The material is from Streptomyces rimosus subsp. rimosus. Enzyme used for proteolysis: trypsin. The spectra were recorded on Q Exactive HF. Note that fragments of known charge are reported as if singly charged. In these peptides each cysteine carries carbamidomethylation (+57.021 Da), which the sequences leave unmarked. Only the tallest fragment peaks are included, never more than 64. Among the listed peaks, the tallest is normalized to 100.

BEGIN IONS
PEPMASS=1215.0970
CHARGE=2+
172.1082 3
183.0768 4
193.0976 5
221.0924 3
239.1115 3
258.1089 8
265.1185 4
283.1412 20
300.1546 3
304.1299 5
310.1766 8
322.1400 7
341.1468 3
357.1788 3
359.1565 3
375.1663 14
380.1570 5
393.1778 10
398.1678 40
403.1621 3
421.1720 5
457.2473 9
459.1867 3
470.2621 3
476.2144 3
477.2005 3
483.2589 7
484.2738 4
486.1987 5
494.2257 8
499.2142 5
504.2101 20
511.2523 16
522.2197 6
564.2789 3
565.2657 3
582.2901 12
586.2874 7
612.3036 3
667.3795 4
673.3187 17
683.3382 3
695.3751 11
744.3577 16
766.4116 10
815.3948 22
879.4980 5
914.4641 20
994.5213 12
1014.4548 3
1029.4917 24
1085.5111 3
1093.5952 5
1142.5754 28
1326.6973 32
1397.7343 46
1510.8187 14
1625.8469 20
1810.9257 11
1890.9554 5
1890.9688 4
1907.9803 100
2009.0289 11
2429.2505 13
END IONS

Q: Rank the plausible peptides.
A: {"EAGYTPGQDIALALDVAASEFYK": "99%"}

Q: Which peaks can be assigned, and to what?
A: {"310.1766": "y2+", "457.2473": "y3+", "586.2874": "y4+", "673.3187": "y5+", "744.3577": "y6+", "815.3948": "y7+", "914.4641": "y8+", "1029.4917": "y9+", "1142.5754": "y10+", "1326.6973": "y12+", "1397.7343": "y13+", "1510.8187": "y14+", "1625.8469": "y15+", "1810.9257": "y17+", "1907.9803": "y18+", "2009.0289": "y19+", "258.1089": "b3+", "421.1720": "b4+", "522.2197": "b5+", "1890.9554": "y18-NH3+", "183.0768": "b2-H2O+", "403.1621": "b4-H2O+", "504.2101": "b5-H2O+", "1014.4548": "b10-H2O+", "393.1778": "a4+", "494.2257": "a5+", "193.0976": "int(GY-CO)", "221.0924": "int(GY)", "265.1185": "int(YT)", "283.1412": "int(PGQ)", "300.1546": "int(DIA)", "304.1299": "int(GYT-H2O)", "322.1400": "int(GYT)", "357.1788": "int(QDI)", "359.1565": "int(AASE)", "398.1678": "int(PGQD)", "511.2523": "int(PGQDI)", "582.2901": "int(PGQDIA)"}

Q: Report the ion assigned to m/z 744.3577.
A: The ion y6+ accounts for m/z 744.3577: the last 6 residues (ASEFYK), charge 1+.

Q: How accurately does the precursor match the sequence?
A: The error is -0.2 ppm, given a calculated m/z of 1215.0972.

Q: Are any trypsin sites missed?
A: There are none.